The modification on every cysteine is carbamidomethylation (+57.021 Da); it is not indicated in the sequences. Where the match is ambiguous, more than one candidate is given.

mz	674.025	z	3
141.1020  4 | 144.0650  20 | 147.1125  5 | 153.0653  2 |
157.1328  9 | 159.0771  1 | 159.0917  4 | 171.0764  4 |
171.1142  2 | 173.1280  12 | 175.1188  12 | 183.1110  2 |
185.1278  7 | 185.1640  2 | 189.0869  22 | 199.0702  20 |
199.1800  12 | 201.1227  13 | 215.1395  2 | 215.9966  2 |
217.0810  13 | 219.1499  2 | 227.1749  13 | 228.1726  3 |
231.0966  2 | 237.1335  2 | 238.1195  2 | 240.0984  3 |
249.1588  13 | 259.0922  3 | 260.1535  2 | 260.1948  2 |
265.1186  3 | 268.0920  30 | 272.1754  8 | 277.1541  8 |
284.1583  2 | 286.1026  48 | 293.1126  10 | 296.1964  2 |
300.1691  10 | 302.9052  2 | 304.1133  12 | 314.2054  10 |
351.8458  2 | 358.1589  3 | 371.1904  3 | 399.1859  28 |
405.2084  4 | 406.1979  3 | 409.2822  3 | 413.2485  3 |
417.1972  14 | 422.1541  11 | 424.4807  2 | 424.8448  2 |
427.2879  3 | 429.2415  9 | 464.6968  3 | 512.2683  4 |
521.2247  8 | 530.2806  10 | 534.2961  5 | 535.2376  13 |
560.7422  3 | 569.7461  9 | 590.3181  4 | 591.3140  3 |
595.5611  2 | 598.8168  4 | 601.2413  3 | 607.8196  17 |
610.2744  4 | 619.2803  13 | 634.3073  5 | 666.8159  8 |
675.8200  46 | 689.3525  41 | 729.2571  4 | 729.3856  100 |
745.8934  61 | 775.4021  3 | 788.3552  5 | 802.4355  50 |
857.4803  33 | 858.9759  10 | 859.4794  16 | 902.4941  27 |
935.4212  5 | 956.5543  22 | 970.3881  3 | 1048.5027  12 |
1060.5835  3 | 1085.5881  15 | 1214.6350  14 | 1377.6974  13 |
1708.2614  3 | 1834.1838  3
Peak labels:
- 175.1188: y1 +R
- 405.2084: y3 +TE
- 729.3856: y6 +PNL
- 857.4803: y7 +K
- 429.2415: y7++
- 956.5543: y8 +V
- 1085.5881: y9 +E
- 1214.6350: y10 +E
- 607.8196: y10++
- 1377.6974: y11 +Y
- 689.3525: y11++
- 745.8934: y12++ +L
- 802.4355: y13++ +I
- 858.9759: y14++ +L
- 902.4941: y15++ +S
- 217.0810: b2 +DT
- 304.1133: b3 +S
- 417.1972: b4 +L
- 530.2806: b5 +I
- 534.2961: y9-H2O++
- 598.8168: y10-H2O++
- 199.0702: b2-H2O
- 286.1026: b3-H2O
- 399.1859: b4-H2O
- 512.2683: b5-H2O
- 189.0869: a2
- 173.1280: SL-CO internal
- 183.1110: SL-H2O internal
- 199.1800: LI-CO internal
- 201.1227: SL internal
- 215.1395: LT internal
- 227.1749: LI internal
- 231.0966: TE internal
- 249.1588: LY-CO internal
- 259.0922: EE internal
- 265.1186: YE-CO internal
- 277.1541: LY internal
- 293.1126: YE internal
- 296.1964: SLI-H2O internal
- 314.2054: SLI internal
- 358.1589: EEV internal
- 406.1979: LYE internal
- 422.1541: YEE internal
- 427.2879: SLIL internal
- 521.2247: YEEV internal
- 535.2376: LYEE internal
- 859.4794: y14++ M+1
Plausible peptides:
1) DTSLILYEEVKPNLTER [high]
Modified residues: none
Calculated mass: 2019.0524 Da
Protein match: Ubiquitin carboxyl-terminal hydrolase 7 (USP7, Q93009)
Order not fixed by the main ion series: D1-T2, P12-L14, T15-E16

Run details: Sample origin: Homo sapiens. The sample: strain: K562; treatment: none (nuclear proteome); extract: nuclear extract, FASP digest; method: label-free, SAX fractionation; fraction: SAX pH 4. Precursor fragmentation: HCD.